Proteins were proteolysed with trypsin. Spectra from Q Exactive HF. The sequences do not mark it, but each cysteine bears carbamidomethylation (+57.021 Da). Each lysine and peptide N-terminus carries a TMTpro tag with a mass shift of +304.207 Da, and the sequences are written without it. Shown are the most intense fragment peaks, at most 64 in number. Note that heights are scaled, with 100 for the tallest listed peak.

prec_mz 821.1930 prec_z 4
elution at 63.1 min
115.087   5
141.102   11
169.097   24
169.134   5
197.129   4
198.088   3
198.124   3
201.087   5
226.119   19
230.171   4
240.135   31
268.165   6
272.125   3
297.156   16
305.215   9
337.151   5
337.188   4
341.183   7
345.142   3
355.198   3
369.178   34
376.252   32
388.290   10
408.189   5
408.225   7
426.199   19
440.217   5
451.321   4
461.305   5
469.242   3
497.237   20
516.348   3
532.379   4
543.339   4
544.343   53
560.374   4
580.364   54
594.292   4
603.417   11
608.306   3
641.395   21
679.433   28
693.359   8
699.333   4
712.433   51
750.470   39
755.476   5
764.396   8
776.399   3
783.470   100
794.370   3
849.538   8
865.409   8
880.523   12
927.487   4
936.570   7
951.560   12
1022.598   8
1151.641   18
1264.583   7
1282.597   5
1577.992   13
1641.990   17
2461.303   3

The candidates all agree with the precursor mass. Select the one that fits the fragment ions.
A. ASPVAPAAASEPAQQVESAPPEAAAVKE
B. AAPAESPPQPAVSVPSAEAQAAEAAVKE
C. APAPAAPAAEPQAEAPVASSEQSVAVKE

It's C: APAPAAPAAEPQAEAPVASSEQSVAVKE.

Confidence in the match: 99%
Fragment assignments:
internal-PA-CO: 141.102
internal-PA: 169.097
internal-PV-CO: 169.134
internal-PV: 197.129
internal-PQ-CO: 198.124
internal-AE: 201.087
internal-PQ: 226.119
internal-APA: 240.135
internal-APV: 268.165
internal-AAE: 272.125
internal-PQA: 297.156
intact tag: 305.215
internal-PAPA: 337.188
internal-SEQ: 345.142
internal-PVAS: 355.198
internal-PAAE: 369.178
b1: 376.252
internal-PAPAA: 408.225
internal-AEPQ: 426.199
internal-PQAEA: 497.237
a3: 516.348
internal-VK: 532.379
b3: 544.343
y2: 580.364
internal-PAAEPQ: 594.292
internal-AVK: 603.417
b4: 641.395
y3: 679.433
b5: 712.433
y4: 750.470
a6: 755.476
b6: 783.470
y5: 849.538
b7: 880.523
y6: 936.570
b8: 951.560
b9: 1022.598
b10: 1151.641